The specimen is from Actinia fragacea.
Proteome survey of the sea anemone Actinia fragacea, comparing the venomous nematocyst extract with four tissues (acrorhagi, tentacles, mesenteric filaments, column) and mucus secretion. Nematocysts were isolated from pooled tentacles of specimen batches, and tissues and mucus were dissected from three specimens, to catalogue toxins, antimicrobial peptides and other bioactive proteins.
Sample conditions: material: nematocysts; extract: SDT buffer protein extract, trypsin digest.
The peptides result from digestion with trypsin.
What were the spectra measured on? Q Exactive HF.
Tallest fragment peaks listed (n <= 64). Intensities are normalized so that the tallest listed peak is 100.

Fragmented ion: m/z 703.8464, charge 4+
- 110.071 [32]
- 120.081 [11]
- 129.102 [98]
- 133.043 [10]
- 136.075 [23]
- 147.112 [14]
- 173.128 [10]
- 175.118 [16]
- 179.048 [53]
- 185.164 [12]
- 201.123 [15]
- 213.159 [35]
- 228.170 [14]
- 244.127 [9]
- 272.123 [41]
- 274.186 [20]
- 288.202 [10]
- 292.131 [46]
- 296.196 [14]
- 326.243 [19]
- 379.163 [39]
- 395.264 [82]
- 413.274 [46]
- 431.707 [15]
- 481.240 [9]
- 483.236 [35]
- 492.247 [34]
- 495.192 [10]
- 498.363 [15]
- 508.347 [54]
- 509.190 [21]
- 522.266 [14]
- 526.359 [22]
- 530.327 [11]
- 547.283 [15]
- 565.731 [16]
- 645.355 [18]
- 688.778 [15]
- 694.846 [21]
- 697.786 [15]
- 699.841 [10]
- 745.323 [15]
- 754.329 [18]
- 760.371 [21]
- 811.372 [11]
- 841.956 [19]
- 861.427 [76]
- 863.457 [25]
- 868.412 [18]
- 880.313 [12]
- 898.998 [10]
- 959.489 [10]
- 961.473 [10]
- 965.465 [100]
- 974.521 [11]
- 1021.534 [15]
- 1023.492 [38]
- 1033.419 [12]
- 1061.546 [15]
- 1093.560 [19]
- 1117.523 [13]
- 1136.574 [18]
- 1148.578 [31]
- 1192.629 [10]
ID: C[Carbamidomethyl]KDDEMTHLYTLIVKPSNTYEVR
Probability correct: 0.99
Monoisotopic mass: 2811.3572 Da
Mass error: -0.2 ppm
Explained intensity: 29%
Bonds covered: 11 of 22
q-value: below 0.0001
Source protein: Calreticulin (LOC116307343, A0A6P8J0L6)
Neutral mass: 2811.356 Da
Stretches of unproven order: C1-T7, Y10-T11, S17-E21
Annotated peaks: 110.07 (immonium H), 133.04 (a1+), 136.08 (immonium Y), 175.12 (y1+), 274.19 (y2+), 326.24 (internal LIV), 483.24 (y8++), 509.19 (b8++), 547.28 (y9++), 565.73 (b9++), 688.78 (b11-H2O++), 697.79 (b11++), 745.32 (b12-H2O++), 754.33 (b12++), 841.96 (y14++), 868.41 (y7+), 880.31 (b7+), 965.47 (y8+), 1093.56 (y9+), 1192.63 (y10+)
Probable co-eluting peptide: DGVLC[Carbamidomethyl]GQSLM[Oxidation]ALK, charge 2, m/z 704.35; its peaks: 147.11 (y1+), 272.12 (b3+), 863.46 (y8+), 1023.49 (y9+), 1136.57 (y10+)